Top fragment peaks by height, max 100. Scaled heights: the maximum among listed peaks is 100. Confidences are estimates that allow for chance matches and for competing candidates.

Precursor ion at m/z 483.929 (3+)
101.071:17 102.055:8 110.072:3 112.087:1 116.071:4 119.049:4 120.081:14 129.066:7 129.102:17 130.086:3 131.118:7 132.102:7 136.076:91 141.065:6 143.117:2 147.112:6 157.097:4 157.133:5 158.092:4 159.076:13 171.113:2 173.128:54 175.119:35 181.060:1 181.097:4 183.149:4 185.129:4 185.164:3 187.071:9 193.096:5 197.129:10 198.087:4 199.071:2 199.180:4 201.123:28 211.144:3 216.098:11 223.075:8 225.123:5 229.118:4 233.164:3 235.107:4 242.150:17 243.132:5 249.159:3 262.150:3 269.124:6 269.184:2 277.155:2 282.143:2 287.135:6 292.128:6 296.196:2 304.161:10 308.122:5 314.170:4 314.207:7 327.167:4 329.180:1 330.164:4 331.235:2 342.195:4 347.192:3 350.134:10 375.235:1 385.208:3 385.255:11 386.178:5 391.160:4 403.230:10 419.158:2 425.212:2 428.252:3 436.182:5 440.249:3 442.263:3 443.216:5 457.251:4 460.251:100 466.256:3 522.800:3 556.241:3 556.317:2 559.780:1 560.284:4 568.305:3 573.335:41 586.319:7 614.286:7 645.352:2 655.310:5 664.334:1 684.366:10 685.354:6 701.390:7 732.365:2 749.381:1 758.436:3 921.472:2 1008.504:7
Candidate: SLLQSGYQIGVER [confident, 99%]
Mods: none; Chemical formula: C63H104N18O21; Monoisotopic mass: 1448.7623 Da; Intensity explained: 66%; Bonds covered: 11 of 12; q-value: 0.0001; Stretches of unproven order: S1-L2
Peak identities: 101.07 [immonium Q], 102.06 [immonium E], 112.09 [immonium R-NH3], 129.10 [internal GV-CO], 136.08 [immonium Y], 143.12 [internal IG-CO], 157.10 [internal GV], 158.09 [y1-NH3+], 171.11 [internal IG], 173.13 [a2+], 175.12 [y1+], 198.09 [internal QS-H2O], 201.12 [b2+], 216.10 [internal QS], 229.12 [internal VE], 242.15 [internal LQ], 287.14 [y2-NH3+], 292.13 [internal YQ], 296.20 [b3-H2O+], 304.16 [y2+], 308.12 [internal SGY], 314.21 [b3+], 329.18 [internal LQS], 342.20 [y6-H2O++], 403.23 [y3+], 436.18 [internal QSGY], 442.26 [b4+], 460.25 [y4+], 559.78 [y10-H2O++], 568.31 [b6-H2O+], 573.34 [y5+], 586.32 [b6+], 684.37 [y6-NH3+], 701.39 [y6+], 749.38 [b7+], 921.47 [y8+], 1008.50 [y9+]
Looks chimeric with: RDNVEALVDYMK (3+, m/z 484.91): 147.11 [y1+], 386.18 [b3+], 556.24 [y4+], 614.29 [b5+], 655.31 [y5+]

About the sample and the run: Sample conditions: organism: cyanobacterial consortium (Candidatus Phormidium alkaliphilum with heterotrophic bacteria); material: cell pellet; treatment: 13C-bicarbonate (2% 13C); setting: stirred photobioreactor, 16:8 h light:dark. For digestion, trypsin was used. Tandem mass spectra were obtained on Q Exactive by means of HCD fragmentation.